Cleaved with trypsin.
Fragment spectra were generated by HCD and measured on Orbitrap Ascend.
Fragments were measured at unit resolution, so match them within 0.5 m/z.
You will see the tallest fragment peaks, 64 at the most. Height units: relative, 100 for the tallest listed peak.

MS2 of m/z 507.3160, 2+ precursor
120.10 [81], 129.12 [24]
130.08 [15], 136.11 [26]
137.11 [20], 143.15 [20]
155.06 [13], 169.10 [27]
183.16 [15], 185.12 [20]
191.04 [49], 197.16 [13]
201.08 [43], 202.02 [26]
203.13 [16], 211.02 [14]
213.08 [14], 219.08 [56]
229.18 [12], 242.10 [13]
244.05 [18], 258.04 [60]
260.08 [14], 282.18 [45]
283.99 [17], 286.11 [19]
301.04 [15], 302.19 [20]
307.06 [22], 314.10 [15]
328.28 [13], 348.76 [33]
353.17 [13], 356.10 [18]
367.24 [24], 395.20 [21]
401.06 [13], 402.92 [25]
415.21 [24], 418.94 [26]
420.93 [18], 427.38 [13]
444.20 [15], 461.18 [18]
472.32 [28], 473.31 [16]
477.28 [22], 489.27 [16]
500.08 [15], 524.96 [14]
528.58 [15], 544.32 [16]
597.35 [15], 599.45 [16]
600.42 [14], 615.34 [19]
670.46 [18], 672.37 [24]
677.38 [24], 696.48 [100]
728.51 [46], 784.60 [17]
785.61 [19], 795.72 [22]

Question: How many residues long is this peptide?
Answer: 9 residues long.

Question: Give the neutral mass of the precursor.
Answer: 1012.617 Da = 2 × (m/z − 1.00728).

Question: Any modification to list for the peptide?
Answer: Affirmative: a heavy SILAC label on K9.

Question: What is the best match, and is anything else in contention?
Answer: AFVPAILFK(+8) - 99%

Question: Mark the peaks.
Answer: 120.10 [Imm-F] | 155.06 [y1] | 191.04 [a2] | 201.08 [b2-H2O] | 219.08 [b2] | 302.19 [y2] | 348.76 [y6++] | 415.21 [b4 or y3] | 599.45 [y5 or b6] | 696.48 [y6]

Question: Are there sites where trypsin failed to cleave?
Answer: No site was missed.

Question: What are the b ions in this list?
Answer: b2.

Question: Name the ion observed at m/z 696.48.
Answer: Identity of m/z 696.48: y6 - the last 6 residues (PAILFK), charge 1+.